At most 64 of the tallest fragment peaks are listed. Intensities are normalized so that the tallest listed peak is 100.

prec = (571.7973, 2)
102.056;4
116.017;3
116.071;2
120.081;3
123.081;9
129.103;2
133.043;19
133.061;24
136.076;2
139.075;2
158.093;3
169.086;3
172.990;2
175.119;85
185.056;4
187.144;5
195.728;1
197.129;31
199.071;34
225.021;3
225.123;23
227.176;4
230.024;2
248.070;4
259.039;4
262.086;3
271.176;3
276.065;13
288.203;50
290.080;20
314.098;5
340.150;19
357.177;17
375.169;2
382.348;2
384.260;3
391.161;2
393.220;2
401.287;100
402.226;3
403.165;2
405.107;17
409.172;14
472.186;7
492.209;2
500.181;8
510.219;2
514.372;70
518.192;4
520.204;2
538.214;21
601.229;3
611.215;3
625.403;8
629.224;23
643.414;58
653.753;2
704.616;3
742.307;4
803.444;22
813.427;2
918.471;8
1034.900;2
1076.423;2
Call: [Gln->pyro-Glu]-QLDC[Carbamidomethyl]EILIR, firm, 99%
Mass error: -0.1 ppm
Explained intensity: 77%
Bond coverage: 7 of 8
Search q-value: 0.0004
Observed mass: 1141.580 Da
Assigned peaks:
401.287	y3
175.119	y1
514.372	y4
643.414	y5
288.203	y2
197.129	a2
629.224	b5
225.123	b2
803.444	y6
290.080	int. C[Carbamidomethyl]E
133.043	Imm-C(cam)
340.150	b3
405.107	int. DC[Carbamidomethyl]E
276.065	int. DC[Carbamidomethyl]
625.403	y5-H2O
918.471	y7
500.181	b4
472.186	a4
227.176	int. IL
518.192	int. LDC[Carbamidomethyl]E
102.056	Imm-E
742.307	b6
248.070	int. DC[Carbamidomethyl]-CO
158.093	y1-NH3
262.086	int. C[Carbamidomethyl]E-CO
402.226	y6++
601.229	a5
271.176	y2-NH3
384.260	y3-NH3
611.215	b5-H2O
403.165	int. C[Carbamidomethyl]EI
393.220	y6-H2O++

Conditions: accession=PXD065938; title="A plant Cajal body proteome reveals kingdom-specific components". Organism of origin: Nicotiana benthamiana. The sample: material: leaf; extract: streptavidin-enriched biotinylated proteins; treatment: biotin labelling; method: Q Exactive HF, top7; pooled peak list. Cleaved with trypsin. Note that fragments of known charge are reported as if singly charged.